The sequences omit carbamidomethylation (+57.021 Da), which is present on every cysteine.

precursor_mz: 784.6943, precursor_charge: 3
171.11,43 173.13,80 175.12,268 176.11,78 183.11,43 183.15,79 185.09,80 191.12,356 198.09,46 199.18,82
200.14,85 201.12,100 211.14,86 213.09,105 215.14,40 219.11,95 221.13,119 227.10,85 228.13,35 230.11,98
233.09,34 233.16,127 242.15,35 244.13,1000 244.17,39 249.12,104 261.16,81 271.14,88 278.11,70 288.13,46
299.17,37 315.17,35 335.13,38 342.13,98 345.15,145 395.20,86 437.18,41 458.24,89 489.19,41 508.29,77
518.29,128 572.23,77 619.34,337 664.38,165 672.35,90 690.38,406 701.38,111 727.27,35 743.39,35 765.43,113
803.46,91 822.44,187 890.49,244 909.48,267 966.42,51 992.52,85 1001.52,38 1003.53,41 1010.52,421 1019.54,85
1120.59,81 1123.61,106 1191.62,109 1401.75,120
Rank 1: YNGFDFPDEFTESLATTLER, very strong
Explained intensity: 25% | Cleavages seen: 10 of 19 | Protein: Phosphoglycerate mutase (PGAM_6, B7FU06) | Position in protein: 166-185 | Species: Phaeodactylum tricornutum | Neutral mass: 2351.061 Da | Stretches of unproven order: Y1-N2, F4-F10, T17-E19
Matched peaks: 175.12 y1, 278.11 b2, 335.13 b3, 342.13 int PDE, 489.19 int FPDE, 518.29 y4, 619.34 y5, 690.38 y6, 727.27 b6-NH3, 803.46 y7, 890.49 y8, 1001.52 y9-H2O, 1019.54 y9, 1120.59 y10
Apparently also in the isolation window: FTFDSDLGTVFITSGTGVIGYR (3+), giving 249.12 b2, 395.20 y3, 508.29 y4, 664.38 y6, 765.43 y7, 822.44 y8, 909.48 y9, 1010.52 y10, 1123.61 y11

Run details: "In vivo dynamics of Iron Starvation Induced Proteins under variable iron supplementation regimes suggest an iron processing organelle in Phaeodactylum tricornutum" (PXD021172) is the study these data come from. The sample was sourced from Phaeodactylum tricornutum. Conditions of this sample: material: cells. Cleaved with trypsin. Acquisition instrument: Q Exactive Plus.